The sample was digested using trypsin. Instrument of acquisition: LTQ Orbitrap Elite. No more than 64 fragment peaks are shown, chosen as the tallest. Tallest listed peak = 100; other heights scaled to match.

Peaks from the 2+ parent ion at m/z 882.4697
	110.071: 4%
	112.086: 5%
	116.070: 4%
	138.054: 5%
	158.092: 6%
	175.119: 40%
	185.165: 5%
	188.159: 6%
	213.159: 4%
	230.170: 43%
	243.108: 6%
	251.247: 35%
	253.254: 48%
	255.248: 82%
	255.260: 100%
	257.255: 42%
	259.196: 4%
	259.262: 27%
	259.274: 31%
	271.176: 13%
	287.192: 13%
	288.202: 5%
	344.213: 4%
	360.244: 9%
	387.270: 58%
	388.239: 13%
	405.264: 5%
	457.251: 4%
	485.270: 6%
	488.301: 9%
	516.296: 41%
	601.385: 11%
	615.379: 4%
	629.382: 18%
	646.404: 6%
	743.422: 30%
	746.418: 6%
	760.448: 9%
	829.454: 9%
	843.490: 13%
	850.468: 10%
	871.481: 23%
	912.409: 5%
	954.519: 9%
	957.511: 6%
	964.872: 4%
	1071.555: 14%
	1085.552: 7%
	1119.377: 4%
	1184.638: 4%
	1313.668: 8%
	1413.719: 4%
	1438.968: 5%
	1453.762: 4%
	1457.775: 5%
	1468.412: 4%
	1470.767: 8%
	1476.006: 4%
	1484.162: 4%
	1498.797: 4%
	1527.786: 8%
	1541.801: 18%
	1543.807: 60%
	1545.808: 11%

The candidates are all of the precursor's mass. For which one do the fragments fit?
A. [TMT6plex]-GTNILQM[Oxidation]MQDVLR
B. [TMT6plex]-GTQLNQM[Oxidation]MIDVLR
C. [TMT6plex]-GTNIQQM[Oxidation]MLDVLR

Candidate B.

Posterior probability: 95%
Fragment assignments:
- imm R-NH3, 112.086
- y1-NH3, 158.092
- y1, 175.119
- intact tag, 230.170
- a1, 259.196
- y2-NH3, 271.176
- b1, 287.192
- y2, 288.202
- a2, 360.244
- y3, 387.270
- b2, 388.239
- y4-NH3, 485.270
- a3, 488.301
- b3, 516.296
- a4, 601.385
- y5, 615.379
- b4, 629.382
- b5, 743.422
- y6, 746.418
- y7-CH4SO, 829.454
- a6, 843.490
- prec-CH4SO(2+), 850.468
- b6, 871.481
- b7-CH4SO, 954.519
- y8-CH4SO, 957.511
- y9-CH4SO, 1071.555
- b8-CH4SO, 1085.552
- y10-CH4SO, 1184.638
- b10-CH4SO, 1313.668